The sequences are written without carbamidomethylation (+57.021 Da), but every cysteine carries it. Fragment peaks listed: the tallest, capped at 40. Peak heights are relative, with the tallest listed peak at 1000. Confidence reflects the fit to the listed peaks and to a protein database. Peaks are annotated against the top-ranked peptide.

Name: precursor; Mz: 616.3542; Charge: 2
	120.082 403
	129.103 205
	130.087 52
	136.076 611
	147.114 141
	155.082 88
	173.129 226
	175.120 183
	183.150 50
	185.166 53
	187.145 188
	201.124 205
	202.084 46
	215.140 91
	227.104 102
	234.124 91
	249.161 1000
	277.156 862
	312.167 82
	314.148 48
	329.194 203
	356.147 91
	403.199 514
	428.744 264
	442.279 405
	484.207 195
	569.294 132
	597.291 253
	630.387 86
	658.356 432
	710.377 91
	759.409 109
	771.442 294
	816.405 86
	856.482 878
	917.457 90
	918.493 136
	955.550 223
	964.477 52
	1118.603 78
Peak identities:
mz,ion
147.114,y1
630.387,y5
856.482,y7
428.744,y7(2+)
955.550,y8
277.156,b2
129.103,y1-H2O
130.087,y1-NH3
249.161,a2
227.104,internal PE
356.147,internal PEE
484.207,internal PEEQ
597.291,internal PEEQL
710.377,internal PEEQLL
136.076,immonium Y
Peptide call: IYVPEEQLLK
ID confidence: confident
Chemical formula: C58H94N12O17 | Calculated mass: 1230.6860 Da | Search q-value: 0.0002

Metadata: Species sampled: Arabidopsis thaliana. Experimental condition: strain: Col-0; genotype: wild type; material: seedlings (cotyledons); treatment: lincomycin; time: 6 days after sowing; extract: soluble protein fraction. The digesting enzyme was trypsin. Tandem mass spectra were obtained on Q Exactive.